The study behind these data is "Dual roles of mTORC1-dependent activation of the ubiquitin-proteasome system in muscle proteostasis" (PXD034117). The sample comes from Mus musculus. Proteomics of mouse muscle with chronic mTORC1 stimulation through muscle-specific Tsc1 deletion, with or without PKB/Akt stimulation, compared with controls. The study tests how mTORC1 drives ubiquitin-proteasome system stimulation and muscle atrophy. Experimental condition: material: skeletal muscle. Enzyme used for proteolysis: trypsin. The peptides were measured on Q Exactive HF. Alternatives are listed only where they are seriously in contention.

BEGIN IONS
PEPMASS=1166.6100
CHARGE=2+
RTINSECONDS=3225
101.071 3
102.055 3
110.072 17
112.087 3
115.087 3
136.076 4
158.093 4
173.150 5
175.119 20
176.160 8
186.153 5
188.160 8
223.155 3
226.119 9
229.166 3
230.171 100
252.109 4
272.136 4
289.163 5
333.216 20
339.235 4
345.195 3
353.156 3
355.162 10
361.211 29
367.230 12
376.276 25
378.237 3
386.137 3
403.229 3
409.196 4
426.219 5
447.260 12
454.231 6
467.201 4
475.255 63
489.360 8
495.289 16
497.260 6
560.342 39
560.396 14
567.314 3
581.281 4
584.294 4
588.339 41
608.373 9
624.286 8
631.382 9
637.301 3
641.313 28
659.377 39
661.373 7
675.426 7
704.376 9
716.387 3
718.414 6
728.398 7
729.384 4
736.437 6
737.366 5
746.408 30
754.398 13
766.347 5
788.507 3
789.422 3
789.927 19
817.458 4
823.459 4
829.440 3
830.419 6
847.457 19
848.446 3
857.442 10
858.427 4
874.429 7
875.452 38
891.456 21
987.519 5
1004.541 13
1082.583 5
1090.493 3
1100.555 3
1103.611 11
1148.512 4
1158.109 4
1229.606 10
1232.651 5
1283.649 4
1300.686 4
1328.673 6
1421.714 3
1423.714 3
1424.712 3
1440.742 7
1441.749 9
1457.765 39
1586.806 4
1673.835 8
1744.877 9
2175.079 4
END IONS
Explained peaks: y1 (175.119) | y2 (289.163) | y3 (426.219) | y4 (497.260) | y5 (584.294) | y6 (641.313) | y7 (754.398) | y8 (891.456) | y9 (1004.541) | y10 (1103.611) | y11 (1232.651) | y13 (1457.765) | y13^2+ (729.384) | y14 (1586.806) | y15 (1673.835) | y16 (1744.877) | b1 (361.211) | b2 (475.255) | b3 (588.339) | b4 (659.377) | b5 (746.408) | b6 (875.452) | b8 (1100.555) | b9 (1229.606) | b10 (1328.673) | b11 (1441.749) | y1-17 (158.093) | y2-17 (272.136) | y3-17 (409.196) | y6-17 (624.286) | y7-17 (737.366) | y8-17 (874.429) | y9-17 (987.519) | y13-17 (1440.742) | b5-18 (728.398) | b6-18 (857.442) | b6-17 (858.427) | a1 (333.216) | a2 (447.260) | a3 (560.342) | a4 (631.382) | a5 (718.414) | a6 (847.457) | a10 (1300.686) | int PQ (226.119) | int HN (252.109) | int GSAH (353.156) | int EPQ (355.162) | int PQEV (454.231) | int PQEVL (567.314) | int PQEVLH (704.376) | immonium Q (101.071) | immonium E (102.055) | immonium H (110.072) | immonium R-17 (112.087) | intact tag (230.171)
Interpretation: [+229.1629]-MNLASEPQEVLHIGSAHNR
ID confidence: 0.99
Runners-up: -
Mods: a TMT 6/10/11-plex tag on the N-terminus
Chemical formula: C96[13C]4H163N30[15N]O31S
Precursor mass error: +4.2 ppm
Matched intensity: 76%
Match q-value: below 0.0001
Protein: PDZ and LIM domain protein 1 (Pdlim1, O70400)
Protein positions: 104-122
Taxon: Mus musculus